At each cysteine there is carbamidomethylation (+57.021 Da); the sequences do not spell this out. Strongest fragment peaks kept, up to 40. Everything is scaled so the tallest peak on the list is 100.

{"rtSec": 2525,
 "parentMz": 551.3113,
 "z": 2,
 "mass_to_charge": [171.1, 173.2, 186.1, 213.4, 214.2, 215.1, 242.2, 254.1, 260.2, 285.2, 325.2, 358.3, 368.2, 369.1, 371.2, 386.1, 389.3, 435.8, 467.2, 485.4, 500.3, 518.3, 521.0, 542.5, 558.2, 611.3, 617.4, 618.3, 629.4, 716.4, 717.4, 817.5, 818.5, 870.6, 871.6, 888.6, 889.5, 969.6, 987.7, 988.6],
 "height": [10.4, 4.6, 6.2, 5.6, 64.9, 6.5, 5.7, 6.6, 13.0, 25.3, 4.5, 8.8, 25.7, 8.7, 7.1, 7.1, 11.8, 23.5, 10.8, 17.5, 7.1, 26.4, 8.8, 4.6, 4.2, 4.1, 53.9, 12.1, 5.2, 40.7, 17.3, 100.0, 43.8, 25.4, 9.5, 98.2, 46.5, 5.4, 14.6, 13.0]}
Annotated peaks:
260.2: y2+ +LK
389.3: y3+ +E
518.3: y4+ +E
617.4: y5+ +V
716.4: y6+ +V
817.5: y7+ +T
888.6: y8+ +A
987.7: y9+ +V
214.2: b2+ +(carb)-AV
285.2: b3+ +A
386.1: b4+ +T
485.4: b5+ +V
242.2: y2-H2O+
371.2: y3-H2O+
500.3: y4-H2O+
870.6: y8-H2O+
435.8: y8-H2O++
969.6: y9-H2O+
368.2: b4-H2O+
467.2: b5-H2O+
186.1: a2+
358.3: a4+
542.5: p-H2O++
369.1: b4-H2O+ M+1
618.3: y5+ M+1
717.4: y6+ M+1
818.5: y7+ M+1
871.6: y8-H2O+ M+1
889.5: y8+ M+1
What it could be:
1. (carb)-AVATVVEELK (prob. 80%)
Precursor neutral mass: 1100.608 Da

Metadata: Conditions of this sample: organism: enrichment culture (Acetobacterium wieringae and Comamonas sp.); material: cells; medium: H2/bicarbonate minimal medium; treatment: isoprene; time: 10 days. Digest: trypsin. Run on Orbitrap Fusion Lumos, fragmented with HCD. Expect fragment mass errors of up to 0.5 m/z.